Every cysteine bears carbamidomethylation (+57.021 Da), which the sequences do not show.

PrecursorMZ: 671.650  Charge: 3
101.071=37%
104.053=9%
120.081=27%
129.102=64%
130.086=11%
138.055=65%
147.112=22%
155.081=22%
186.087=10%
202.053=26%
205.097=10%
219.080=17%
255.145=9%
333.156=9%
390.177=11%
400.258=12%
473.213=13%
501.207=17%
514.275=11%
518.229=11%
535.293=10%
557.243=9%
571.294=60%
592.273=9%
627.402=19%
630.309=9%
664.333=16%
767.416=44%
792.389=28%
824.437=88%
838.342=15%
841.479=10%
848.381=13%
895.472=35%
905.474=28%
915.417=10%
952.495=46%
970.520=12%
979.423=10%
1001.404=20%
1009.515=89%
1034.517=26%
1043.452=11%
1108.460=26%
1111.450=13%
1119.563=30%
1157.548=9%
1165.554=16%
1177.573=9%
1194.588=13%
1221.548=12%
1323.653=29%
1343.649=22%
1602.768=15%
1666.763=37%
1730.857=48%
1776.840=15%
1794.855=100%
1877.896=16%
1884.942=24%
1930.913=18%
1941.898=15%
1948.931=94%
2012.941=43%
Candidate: AM[Oxidation]KDEEKMELQEM[Oxidation]QLK
Posterior probability: 0.50
Lower-ranked matches: AM[Oxidation]KDEEKMEIQEM[Oxidation]QLK (0.50)
Mass alone cannot separate the I and L versions.
Interpreted peaks, taking the likeliest candidate: y14 (1794.855); y1-H2O (129.102); y14-CH4SO (1730.857); p (2012.941); Imm-Q (101.071); y13 (1666.763); y7 (905.474); y6 (792.389); b9 (1108.460); y8 (1034.517); y1 (147.112); b2-CH4SO (155.081); b2 (219.080); y15-CH4SO (1877.896); y5 (664.333); y9 (1165.554); y14-H2O (1776.840); y13-CH4SO (1602.768); y15 (1941.898); b7 (848.381); b10 (1221.548); y8-CH4SO (970.520); y1-NH3 (130.086); internal-EEKM (518.229); y4 (535.293); b8-CH4SO (915.417); y7-CH4SO (841.479); b8 (979.423); Imm-M (104.053); b10-CH4SO (1157.548)

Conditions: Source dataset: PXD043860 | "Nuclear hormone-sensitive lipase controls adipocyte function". Organism: Homo sapiens. Digest: trypsin. Data acquired on Q Exactive. Processing: isotope clusters collapsed and converted to charge 1; other peaks left as measured.